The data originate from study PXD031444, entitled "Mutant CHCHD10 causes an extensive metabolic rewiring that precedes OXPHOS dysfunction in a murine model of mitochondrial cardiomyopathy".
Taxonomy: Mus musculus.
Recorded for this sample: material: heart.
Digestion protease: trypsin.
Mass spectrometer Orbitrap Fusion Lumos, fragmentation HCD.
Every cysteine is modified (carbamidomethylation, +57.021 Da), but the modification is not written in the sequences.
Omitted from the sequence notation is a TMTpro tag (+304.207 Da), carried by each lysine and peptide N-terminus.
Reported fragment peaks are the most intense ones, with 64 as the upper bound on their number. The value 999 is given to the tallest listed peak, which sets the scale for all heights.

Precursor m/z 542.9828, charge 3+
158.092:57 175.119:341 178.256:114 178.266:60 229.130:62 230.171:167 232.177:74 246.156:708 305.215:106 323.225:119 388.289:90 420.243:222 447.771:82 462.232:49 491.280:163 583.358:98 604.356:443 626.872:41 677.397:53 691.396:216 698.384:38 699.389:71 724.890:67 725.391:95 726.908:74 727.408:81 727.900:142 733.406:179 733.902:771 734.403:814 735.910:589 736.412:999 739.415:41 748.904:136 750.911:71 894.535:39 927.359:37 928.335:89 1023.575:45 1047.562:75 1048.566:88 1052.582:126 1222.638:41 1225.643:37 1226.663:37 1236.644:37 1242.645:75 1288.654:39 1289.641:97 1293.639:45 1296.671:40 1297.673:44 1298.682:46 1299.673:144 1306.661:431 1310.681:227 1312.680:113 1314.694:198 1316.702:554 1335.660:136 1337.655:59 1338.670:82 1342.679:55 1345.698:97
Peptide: DALEKSEAR - 99%
Modifications: only the fixed ones; Bonds covered: 8 of 8; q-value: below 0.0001; Measured neutral mass: 1625.927 Da; Order not shown by the fragments: none
What each peak is: 158.092 -> y1-NH3, 175.119 -> y1, 229.130 -> y2-NH3, 246.156 -> y2, 305.215 -> intact tag, 420.243 -> b1, 447.771 -> y5 2+, 462.232 -> y4, 491.280 -> b2, 583.358 -> b5 2+, 626.872 -> b6 2+, 691.396 -> b7 2+, 726.908 -> b8 2+, 727.408 -> b8 2+ isotope, 733.406 -> b4, 894.535 -> y5, 1023.575 -> y6